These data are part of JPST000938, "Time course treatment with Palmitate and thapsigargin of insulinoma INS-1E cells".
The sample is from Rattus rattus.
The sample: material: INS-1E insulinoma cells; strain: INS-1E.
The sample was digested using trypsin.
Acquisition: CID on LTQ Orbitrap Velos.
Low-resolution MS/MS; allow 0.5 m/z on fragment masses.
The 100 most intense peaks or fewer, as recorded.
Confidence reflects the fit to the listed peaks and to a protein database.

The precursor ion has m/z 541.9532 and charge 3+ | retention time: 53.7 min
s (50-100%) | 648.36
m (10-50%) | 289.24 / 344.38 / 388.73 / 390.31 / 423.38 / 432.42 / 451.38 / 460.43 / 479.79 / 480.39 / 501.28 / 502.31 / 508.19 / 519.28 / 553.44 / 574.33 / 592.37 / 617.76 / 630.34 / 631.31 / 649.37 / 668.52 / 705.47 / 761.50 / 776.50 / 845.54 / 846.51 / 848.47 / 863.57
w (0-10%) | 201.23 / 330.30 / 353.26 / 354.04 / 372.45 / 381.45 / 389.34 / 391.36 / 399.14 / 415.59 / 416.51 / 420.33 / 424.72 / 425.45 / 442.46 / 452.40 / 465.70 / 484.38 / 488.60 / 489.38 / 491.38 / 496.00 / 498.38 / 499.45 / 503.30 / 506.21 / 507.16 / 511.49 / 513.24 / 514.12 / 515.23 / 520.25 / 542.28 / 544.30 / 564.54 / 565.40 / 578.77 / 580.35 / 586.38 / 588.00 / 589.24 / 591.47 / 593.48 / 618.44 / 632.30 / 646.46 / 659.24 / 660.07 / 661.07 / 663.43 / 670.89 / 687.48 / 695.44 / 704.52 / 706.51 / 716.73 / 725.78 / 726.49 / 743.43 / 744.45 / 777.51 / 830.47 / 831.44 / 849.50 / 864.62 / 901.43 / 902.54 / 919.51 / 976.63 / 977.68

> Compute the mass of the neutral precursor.
1622.838 Da, obtained as 3 × (m/z − 1.00728).

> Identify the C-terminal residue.
R = arginine.

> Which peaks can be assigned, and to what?
648.36 [y5], 479.79 [b7-H2O^2+], 845.54 [b6-H2O], 423.38 [b6-H2O^2+], 705.47 [b4], 519.28 [y4], 668.52 [b10^2+], 451.38 [y8-H2O^2+], 649.37 [y5 isotope], 592.37 [b3], 776.50 [b5], 390.31 [y3], 553.44 [b8^2+], 630.34 [y5-H2O], 574.33 [b3-H2O], 432.42 [b6^2+], 848.47 [y7], 617.76 [b9^2+], 863.57 [b6], 501.28 [y4-H2O], 289.24 [y2], 761.50 [y6], 846.51 [b6-H2O isotope], 460.43 [y8^2+], 919.51 [y8], 424.72 [y7^2+], 777.51 [b5 isotope], 706.51 [b4 isotope], 849.50 [y7 isotope], 976.63 [b7], 864.62 [b6 isotope], 491.38 [b2], 420.33 [b1], 391.36 [y3 isotope], 593.48 [b3 isotope], 977.68 [b7 isotope], 520.25 [y4 isotope], 687.48 [b4-H2O]

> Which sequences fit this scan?
(+304.21)-DATIASLEETNR
Est. probability: 0.99